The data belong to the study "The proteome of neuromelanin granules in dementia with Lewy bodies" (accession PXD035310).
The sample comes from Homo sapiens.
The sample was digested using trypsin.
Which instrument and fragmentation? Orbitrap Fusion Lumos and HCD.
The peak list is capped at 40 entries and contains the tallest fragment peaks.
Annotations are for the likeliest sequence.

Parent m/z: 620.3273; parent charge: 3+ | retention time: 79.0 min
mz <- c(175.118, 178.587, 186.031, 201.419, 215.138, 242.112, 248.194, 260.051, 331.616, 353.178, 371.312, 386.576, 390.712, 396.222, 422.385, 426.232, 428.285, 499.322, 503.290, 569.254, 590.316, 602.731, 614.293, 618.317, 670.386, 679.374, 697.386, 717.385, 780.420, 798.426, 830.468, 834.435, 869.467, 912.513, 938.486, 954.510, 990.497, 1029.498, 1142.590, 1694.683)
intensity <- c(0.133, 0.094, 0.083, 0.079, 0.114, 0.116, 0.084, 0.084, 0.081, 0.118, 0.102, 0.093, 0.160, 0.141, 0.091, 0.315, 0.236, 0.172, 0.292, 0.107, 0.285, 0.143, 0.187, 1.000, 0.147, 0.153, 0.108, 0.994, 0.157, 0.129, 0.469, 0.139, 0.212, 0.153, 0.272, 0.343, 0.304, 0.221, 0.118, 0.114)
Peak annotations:
175.118 y1 +R
503.290 y4 +QSL
618.317 y5 +D
717.385 y6 +V
830.468 y7 +L
990.497 y8 +C(+57.02)
396.222 b4
697.386 b7 +TSL
798.426 b8 +T
869.467 b9 +A
1029.498 b10 +C(+57.02)
1142.590 b11 +L
679.374 b7-H2O
780.420 b8-H2O
390.712 b8-H2O++
426.232 b9-H2O++
215.138 int LT
Top candidate: GQ(-17.03)KVTSLTAC(+57.02)LVDQSLR
Confidence: 70%
Next best: none close
Measured neutral mass: 1857.960 Da